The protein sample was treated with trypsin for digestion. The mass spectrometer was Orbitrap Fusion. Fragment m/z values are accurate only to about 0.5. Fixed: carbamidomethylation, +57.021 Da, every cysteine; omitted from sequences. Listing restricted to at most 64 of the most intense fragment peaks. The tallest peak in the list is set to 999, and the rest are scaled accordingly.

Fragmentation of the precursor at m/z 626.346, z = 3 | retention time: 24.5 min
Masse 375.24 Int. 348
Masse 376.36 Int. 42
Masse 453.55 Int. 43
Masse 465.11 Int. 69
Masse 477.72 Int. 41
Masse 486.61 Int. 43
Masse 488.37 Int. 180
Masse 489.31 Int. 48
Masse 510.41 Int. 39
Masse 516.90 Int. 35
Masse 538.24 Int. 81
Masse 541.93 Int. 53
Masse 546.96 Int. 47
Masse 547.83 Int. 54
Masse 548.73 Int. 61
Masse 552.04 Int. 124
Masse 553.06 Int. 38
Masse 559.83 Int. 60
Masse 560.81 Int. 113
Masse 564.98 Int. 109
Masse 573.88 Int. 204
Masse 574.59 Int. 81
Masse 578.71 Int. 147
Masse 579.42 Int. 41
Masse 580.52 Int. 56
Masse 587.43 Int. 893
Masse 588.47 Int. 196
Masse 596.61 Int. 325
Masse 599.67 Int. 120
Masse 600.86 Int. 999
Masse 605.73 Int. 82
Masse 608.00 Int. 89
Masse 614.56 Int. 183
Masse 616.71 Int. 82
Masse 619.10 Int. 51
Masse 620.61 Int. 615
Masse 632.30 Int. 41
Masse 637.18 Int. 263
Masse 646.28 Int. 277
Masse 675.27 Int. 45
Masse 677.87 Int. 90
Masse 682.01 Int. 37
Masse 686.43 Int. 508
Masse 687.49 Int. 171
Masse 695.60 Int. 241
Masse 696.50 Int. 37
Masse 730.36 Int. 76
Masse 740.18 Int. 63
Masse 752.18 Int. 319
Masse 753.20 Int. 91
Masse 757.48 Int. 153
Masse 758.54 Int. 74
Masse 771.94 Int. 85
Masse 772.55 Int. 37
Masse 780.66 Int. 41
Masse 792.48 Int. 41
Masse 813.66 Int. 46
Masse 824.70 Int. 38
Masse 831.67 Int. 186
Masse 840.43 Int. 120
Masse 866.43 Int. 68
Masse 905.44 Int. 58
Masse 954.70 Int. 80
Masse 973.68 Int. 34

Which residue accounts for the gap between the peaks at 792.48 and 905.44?
The difference is 112.96, which corresponds to leucine or isoleucine (L/I), residue mass 113.08.

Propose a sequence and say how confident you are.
{"VVGTHNPSLNTAVVIGGGGK": "99%"}

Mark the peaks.
587.43 y7, 620.61 precursor-H2O+++, 686.43 y8, 375.24 y5, 596.61 b12++, 752.18 b15++, 646.28 b13++, 695.60 b14++, 588.47 y7 M+1, 488.37 y6, 687.49 y8 M+1, 757.48 y9, 552.04 b11-H2O++, 840.43 y18++ or y10-H2O, 560.81 b11++, 758.54 y9 M+1, 905.44 b9, 489.31 y6 M+1, 376.36 y5 M+1, 792.48 b8, 780.66 b16++, 510.41 b10++

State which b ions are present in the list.
b8, b9, b10, b11, b12, b13, b14, b15 and b16.